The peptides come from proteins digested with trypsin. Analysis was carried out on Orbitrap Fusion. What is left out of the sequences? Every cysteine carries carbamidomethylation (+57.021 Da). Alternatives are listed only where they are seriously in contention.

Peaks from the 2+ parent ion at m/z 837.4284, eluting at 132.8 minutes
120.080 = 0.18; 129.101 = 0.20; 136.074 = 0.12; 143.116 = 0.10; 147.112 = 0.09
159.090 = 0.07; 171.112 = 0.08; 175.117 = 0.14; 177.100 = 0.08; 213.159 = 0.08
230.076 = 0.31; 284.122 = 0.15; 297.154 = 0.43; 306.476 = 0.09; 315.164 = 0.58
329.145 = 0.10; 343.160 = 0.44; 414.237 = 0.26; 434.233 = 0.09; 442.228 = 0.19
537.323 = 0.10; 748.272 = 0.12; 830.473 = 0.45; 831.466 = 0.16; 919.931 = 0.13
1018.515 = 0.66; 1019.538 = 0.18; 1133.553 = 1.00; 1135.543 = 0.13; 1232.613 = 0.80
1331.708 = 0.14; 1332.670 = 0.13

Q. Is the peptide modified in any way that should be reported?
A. Yep: deamidation on N7.

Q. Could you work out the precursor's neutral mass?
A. It comes to 1672.842 Da, via (m/z − 1.00728) × 2.

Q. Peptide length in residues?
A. Length: 17 residues.

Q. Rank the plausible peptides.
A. GDGLVVN[+0.9840]GMPVSLSATR [confident]

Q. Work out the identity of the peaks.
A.
* 1133.553 = y11
* 1232.613 = y12
* 1018.515 = y10
* 315.164 = a4
* 830.473 = y8
* 343.160 = b4
* 230.076 = b3
* 442.228 = b5
* 175.117 = y1
* 1331.708 = y13
* 143.116 = int GL-CO
* 434.233 = y4
* 171.112 = int GL
* 213.159 = int LV

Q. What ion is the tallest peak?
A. mz=1133.553; ion=y11; description=the last 11 residues (NGMPVSLSATR), charge 1+

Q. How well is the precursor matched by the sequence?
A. The theoretical m/z is 837.4300, which gives an error of -1.9 ppm.